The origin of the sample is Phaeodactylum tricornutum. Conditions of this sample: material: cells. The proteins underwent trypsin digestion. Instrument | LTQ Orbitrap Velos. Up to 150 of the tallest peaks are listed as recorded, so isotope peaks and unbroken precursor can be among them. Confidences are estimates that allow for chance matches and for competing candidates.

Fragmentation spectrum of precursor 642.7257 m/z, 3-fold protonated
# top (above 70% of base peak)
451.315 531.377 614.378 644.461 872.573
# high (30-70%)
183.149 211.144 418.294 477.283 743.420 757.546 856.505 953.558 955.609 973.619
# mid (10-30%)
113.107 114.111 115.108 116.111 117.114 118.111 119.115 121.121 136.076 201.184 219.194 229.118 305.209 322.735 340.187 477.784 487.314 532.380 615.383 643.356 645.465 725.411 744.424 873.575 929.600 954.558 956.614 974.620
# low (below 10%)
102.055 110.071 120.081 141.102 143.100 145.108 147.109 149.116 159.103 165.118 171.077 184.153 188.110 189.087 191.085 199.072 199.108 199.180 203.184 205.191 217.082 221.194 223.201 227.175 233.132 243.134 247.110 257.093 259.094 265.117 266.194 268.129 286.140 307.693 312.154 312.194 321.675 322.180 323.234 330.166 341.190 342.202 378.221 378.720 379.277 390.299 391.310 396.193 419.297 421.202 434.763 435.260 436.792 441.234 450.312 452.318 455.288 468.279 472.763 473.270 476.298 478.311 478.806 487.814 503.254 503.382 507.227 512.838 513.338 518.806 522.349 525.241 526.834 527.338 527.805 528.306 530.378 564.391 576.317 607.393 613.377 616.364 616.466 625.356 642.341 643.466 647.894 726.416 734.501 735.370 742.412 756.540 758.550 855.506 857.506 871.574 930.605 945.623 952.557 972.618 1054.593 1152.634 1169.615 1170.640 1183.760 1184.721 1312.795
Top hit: (itraq8)-ILLLDTPLEYK(itraq8)
P(correct): 0.99
Calculated monoisotopic mass: 1925.1699 Da
Mass error: -7.6 ppm
Share of listed intensity explained: 79%
Backbone bonds with an ion: 10 of 10
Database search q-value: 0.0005
Source protein: T-complex protein 1 subunit gamma (PHATRDRAFT_21789, B7G4D0)
Neutral mass: 1925.155 Da
Order not fixed by the main ion series: none
Peak annotations:
451.315 → y1 +K(itraq8)
614.378 → y2 +Y
307.693 → y2²⁺
743.420 → y3 +E
856.505 → y4 +L
953.558 → y5 +P
477.283 → y5²⁺
1054.593 → y6 +T
527.805 → y6²⁺
418.294 → b1 +(itraq8)-I
531.377 → b2 +L
644.461 → b3 +L
757.546 → b4 +L
872.573 → b5 +D
973.619 → b6 +T
1183.760 → b8 +PL
1312.795 → b9 +E
725.411 → y3-H2O
468.279 → y5-H2O²⁺
576.317 → y7-H2O²⁺
955.609 → b6-H2O
390.299 → a1
503.382 → a2
616.466 → a3
945.623 → a6
183.149 → internal PL-CO
189.087 → internal DT-CO
199.072 → internal DT-H2O
199.108 → internal TP
199.180 → internal LL-CO
211.144 → internal PL
217.082 → internal DT
227.175 → internal LL
229.118 → internal LD
243.134 → internal LE
312.154 → internal LDT-H2O
330.166 → internal LDT
340.187 → internal PLE
342.202 → internal LLD
441.234 → internal TPLE
102.055 → Imm-E
136.076 → Imm-Y
305.209 → whole tag
113.107 → reporter ion
114.111 → reporter ion
115.108 → reporter ion
116.111 → reporter ion
117.114 → reporter ion
118.111 → reporter ion
119.115 → reporter ion
121.121 → reporter ion
184.153 → internal PL-CO iso1
341.190 → internal PLE iso1
419.297 → b1 iso1
452.318 → y1 iso1
477.784 → y5²⁺ iso1
528.306 → y6²⁺ iso1
532.380 → b2 iso1
615.383 → y2 iso1
645.465 → b3 iso1
726.416 → y3-H2O iso1
744.424 → y3 iso1
758.550 → b4 iso1
857.506 → y4 iso1
873.575 → b5 iso1
954.558 → y5 iso1
956.614 → b6-H2O iso1
974.620 → b6 iso1